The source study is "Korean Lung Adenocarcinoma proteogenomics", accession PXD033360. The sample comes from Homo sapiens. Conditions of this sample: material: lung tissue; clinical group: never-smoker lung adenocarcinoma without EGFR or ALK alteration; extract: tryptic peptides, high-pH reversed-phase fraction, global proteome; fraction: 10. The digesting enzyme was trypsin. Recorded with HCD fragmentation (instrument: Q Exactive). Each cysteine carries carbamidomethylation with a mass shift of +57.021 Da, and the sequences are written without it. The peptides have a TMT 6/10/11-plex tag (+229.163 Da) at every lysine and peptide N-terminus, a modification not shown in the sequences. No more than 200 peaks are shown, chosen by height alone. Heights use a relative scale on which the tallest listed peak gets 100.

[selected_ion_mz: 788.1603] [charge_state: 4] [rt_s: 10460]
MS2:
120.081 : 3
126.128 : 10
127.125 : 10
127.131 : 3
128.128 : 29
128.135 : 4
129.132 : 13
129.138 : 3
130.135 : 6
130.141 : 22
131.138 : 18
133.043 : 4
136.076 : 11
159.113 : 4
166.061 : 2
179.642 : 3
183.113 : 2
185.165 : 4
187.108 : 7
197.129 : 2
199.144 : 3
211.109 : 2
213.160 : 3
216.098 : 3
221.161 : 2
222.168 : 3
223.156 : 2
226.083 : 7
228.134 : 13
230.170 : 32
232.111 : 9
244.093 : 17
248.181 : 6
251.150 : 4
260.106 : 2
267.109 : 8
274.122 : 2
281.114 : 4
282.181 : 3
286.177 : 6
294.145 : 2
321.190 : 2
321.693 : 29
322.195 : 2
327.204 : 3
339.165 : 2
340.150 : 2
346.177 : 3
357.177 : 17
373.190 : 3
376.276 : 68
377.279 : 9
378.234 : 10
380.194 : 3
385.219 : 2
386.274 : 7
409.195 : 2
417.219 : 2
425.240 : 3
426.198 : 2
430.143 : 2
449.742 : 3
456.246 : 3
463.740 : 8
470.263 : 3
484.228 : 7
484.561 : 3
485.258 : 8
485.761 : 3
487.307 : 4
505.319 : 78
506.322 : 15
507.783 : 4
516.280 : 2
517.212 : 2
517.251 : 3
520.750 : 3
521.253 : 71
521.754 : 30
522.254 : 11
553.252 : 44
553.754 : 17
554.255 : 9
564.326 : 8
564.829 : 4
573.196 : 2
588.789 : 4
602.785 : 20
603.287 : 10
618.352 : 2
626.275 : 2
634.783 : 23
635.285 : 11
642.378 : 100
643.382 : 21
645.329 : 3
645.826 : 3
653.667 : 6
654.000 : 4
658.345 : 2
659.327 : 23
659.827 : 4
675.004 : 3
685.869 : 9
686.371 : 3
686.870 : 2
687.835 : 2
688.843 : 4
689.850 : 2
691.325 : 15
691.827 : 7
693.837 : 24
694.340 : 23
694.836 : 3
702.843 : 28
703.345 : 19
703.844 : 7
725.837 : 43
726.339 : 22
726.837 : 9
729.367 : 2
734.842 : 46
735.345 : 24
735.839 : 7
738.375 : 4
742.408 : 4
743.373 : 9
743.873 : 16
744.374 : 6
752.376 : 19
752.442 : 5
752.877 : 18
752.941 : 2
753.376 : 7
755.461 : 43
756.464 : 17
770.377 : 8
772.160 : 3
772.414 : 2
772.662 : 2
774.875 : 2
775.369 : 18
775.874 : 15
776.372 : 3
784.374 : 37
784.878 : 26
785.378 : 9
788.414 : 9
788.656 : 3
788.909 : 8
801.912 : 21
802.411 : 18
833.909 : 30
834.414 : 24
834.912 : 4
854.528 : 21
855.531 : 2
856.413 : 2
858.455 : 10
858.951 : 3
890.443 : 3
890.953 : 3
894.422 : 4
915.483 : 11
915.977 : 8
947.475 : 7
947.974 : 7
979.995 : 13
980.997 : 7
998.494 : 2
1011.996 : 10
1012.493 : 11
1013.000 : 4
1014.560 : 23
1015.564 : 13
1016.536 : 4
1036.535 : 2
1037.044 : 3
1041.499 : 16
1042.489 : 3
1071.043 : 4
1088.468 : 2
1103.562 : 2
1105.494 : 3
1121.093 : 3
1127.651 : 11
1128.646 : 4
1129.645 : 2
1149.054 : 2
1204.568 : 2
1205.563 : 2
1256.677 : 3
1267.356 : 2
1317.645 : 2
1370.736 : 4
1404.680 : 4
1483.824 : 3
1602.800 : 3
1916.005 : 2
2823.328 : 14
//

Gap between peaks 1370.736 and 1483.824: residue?
The separation is 113.088, consistent with leucine or isoleucine (L/I) at residue mass 113.084.

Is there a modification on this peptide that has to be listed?
Yes. The peptide carries the following: oxidation on M2 and deamidation on Q15.

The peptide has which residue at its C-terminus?
It is lysine (K).

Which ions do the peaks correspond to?
y1 +K = 376.276; y2 +E = 505.319; y3 +H = 642.378; y3^2 = 321.693; y4 +L = 755.461; y4^2 = 378.234; y5 +V = 854.528; y6 +C = 1014.560; y6^2 = 507.783; y7 +L = 1127.651; y7^2 = 564.326; y8 +Q(deam) = 1256.677; y9 +N = 1370.736; y9^2 = 685.869; y10 +L = 1483.824; y10^2 = 742.408; b1 +R = 386.274; b7 = 1105.494; b7^2 = 553.252; b8^2 +Y = 634.783; b9^2 +L = 691.325; b10^2 +S = 734.842; b11^2 +V = 784.374; b12^2 +V = 833.909; b14^2 +LN = 947.475; b15^2 +Q(deam) = 1011.996; y2-H2O = 487.307; b2-NH3 = 516.280; b7-CH4SO = 1041.499; b7-NH3 = 1088.468; b8-CH4SO = 1204.568; b8-NH3^2 = 626.275; b9-CH4SO = 1317.645; b10-CH4SO = 1404.680; b10-H2O^2 = 725.837; b11-H2O^2 = 775.369; parent-CH4SO^4 = 772.160; int SV-CO = 159.113; int VL-CO = 185.165; int SV = 187.108; int VV = 199.144; int VL = 213.160; int NQ(deam)-CO = 216.098; int LH-CO = 223.156; int LN = 228.134; int CV-CO = 232.111; int NQ(deam) = 244.093; int LH = 251.150; int CV = 260.106; int HE = 267.109; int LC = 274.122; int SVV = 286.177; int VLN = 327.204; int LNQ(deam) = 357.177; int LCV = 373.190; int LHE = 380.194; int VLNQ(deam) = 456.246; int LNQ(deam)L = 470.263; int PCAED = 573.196; C(cam) immonium = 133.043; Y immonium = 136.076; cleaved tag = 230.170; reporter = 126.128; reporter = 127.125; reporter = 127.131; reporter = 128.128; reporter = 128.135; reporter = 129.132; reporter = 129.138; reporter = 130.135; reporter = 130.141; reporter = 131.138; y3^2 iso1 = 322.195; y1 iso1 = 377.279; y2 iso1 = 506.322; b7^2 iso1 = 553.754; b7^2 iso2 = 554.255; y7^2 iso1 = 564.829; b8^2 iso1 = 635.285; y3 iso1 = 643.382; y9^2 iso1 = 686.371; y9^2 iso2 = 686.870; b9^2 iso1 = 691.827; b10-H2O^2 iso1 = 726.339; b10-H2O^2 iso2 = 726.837; b10^2 iso1 = 735.345; y4 iso1 = 756.464; parent-CH4SO^4 iso1 = 772.414; parent-CH4SO^4 iso2 = 772.662; b11-H2O^2 iso1 = 775.874; b11-H2O^2 iso2 = 776.372; b11^2 iso1 = 784.878; b11^2 iso2 = 785.378; b12^2 iso1 = 834.414; b12^2 iso2 = 834.912; y5 iso1 = 855.531; b14^2 iso1 = 947.974; b15^2 iso1 = 1012.493; b15^2 iso2 = 1013.000; y6 iso1 = 1015.564; y7 iso1 = 1128.646; y7 iso2 = 1129.645; b8-CH4SO iso1 = 1205.563

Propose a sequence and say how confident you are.
  RM(ox)PCAEDYLSVVLNQ(deam)LCVLHEK (fairly confident)
  RMP(ox)CAEDYLSVVLNQ(deam)LCVLHEK (doubtful)
Too few site-determining ions to place the modification firmly.

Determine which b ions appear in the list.
b1, b7, b8, b9, b10, b11, b12, b14 and b15.